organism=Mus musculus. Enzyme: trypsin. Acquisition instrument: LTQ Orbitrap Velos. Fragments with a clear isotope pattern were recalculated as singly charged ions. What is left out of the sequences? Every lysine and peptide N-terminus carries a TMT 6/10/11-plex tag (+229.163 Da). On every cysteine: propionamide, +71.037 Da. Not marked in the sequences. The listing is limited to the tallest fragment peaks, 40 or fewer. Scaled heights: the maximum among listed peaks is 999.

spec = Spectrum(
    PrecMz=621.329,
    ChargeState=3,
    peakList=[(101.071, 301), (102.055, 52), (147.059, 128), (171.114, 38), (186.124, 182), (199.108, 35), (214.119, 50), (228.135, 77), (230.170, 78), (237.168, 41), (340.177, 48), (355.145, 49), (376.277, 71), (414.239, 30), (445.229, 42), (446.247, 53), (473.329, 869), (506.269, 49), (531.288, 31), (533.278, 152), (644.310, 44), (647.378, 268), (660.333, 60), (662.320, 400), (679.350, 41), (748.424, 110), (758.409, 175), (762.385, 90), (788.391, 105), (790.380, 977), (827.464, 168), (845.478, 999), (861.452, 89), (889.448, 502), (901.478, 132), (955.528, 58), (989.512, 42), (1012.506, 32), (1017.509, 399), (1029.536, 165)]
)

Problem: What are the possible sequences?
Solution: ESSEQVQPTCPK 99%

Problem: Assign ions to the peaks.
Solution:
Imm-Q 101.07
Imm-E 102.06
int(PT-CO) 171.11
int(PT) 199.11
int(QV) 228.14
tag ion 230.17
y2++ 237.17
y1 376.28
y5-H2O++ 414.24
b2 446.25
y2 473.33
b3 533.28
b4-H2O 644.31
y3 647.38
b4 662.32
y4 748.42
a5 762.39
b5 790.38
y5-H2O 827.46
y5 845.48
a6 861.45
b6 889.45
y6-H2O 955.53
a7 989.51
b7 1017.51

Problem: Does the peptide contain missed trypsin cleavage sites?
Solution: No site was missed.